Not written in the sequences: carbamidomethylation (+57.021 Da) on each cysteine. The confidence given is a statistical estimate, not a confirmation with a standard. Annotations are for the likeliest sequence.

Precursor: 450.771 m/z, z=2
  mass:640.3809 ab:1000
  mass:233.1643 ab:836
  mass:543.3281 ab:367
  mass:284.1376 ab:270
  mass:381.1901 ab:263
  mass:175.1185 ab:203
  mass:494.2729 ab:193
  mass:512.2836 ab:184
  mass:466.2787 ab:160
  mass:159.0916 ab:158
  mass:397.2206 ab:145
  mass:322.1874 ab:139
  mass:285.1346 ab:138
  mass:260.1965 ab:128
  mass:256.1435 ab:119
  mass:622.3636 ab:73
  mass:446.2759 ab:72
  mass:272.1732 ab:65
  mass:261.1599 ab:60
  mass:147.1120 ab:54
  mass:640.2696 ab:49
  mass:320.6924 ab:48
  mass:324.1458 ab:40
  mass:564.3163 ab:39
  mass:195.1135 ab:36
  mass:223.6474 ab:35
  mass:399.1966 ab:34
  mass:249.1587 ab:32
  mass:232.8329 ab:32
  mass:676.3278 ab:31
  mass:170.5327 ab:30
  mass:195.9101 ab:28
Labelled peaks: 147.1120 -> y1, 260.1965 -> y2, 446.2759 -> y3, 543.3281 -> y4, 640.3809 -> y5, 320.6924 -> y5(2+), 261.1599 -> b2, 233.1643 -> a2, 195.1135 -> int(PP), 256.1435 -> int(PW-CO), 284.1376 -> int(PW), 381.1901 -> int(PPW), 397.2206 -> int(PWL), 494.2729 -> int(IPPW), 159.0916 -> W immonium
ID: FIPPWLK
Certainty: 55%
Competing matches: LFPPWIK, 40%
Another sequence also explains some of the peaks.

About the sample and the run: Sample from Homo sapiens. The study asks how loss of the E3 ubiquitin ligase TRAF7, mutated in meningioma, rewires the proteome of primary meningeal cells. These shotgun proteome runs likely compare TRAF7 knockdown (shTRAF7) with GFP control knockdown (shGFP), in triplicate. Conditions of this sample: material: primary meningeal cells; extract: tryptic digest, total proteome. Enzyme: trypsin. Tandem mass spectra were obtained on Q Exactive HF.